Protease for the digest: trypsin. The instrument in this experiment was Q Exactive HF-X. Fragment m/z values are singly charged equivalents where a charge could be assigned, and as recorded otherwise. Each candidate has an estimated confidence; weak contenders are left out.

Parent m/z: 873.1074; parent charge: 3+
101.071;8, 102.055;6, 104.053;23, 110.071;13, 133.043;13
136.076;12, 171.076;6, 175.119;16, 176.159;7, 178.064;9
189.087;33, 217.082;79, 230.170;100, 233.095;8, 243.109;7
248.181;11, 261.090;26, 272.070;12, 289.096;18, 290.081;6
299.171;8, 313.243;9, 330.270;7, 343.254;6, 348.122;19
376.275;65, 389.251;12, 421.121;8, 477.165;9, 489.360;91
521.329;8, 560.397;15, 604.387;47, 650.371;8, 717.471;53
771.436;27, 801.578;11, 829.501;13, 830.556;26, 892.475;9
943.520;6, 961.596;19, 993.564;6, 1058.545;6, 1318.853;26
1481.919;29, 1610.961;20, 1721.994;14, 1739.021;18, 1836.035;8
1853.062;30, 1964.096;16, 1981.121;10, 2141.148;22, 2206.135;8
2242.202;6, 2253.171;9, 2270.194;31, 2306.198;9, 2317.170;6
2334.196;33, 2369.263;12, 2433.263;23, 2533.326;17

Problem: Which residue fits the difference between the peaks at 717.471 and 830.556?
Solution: The step is 113.085; leucine or isoleucine (L/I) has residue mass 113.084 and matches it.

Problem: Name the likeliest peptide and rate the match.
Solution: SEMEC(cam)QNQEYK(tmt)MLLDIK(tmt), 0.99

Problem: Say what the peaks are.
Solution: y1 376.28; y2 489.36; y3 604.39; y4 717.47; y5 830.56; y6 961.60; y7 1318.85; y8 1481.92; y9 1610.96; y10 1739.02; y11 1853.06; y12 1981.12; y13 2141.15; y14 2270.19; b2 217.08; b3 348.12; b4 477.17; y10-NH3 1721.99; y11-NH3 1836.04; y12-NH3 1964.10; y14-NH3 2253.17; a2 189.09; internal EM-CO 233.10; internal QN 243.11; internal EM 261.09; internal EC(cam)-H2O 272.07; internal C(cam)Q 289.10; internal EC(cam) 290.08; internal MEC(cam) 421.12; internal YK(tmt) 521.33; internal EYK(tmt) 650.37; imm. Q 101.07; imm. E 102.06; imm. M 104.05; imm. C(cam) 133.04; imm. Y 136.08; intact tag 230.17

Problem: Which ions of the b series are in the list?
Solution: b2, b3 and b4.

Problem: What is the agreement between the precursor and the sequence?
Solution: The computed m/z is 873.1074; the error is therefore 0.0 ppm.

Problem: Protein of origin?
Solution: Keratin, type I cytoskeletal 13 (KRT13, P13646), residues 379 to 395.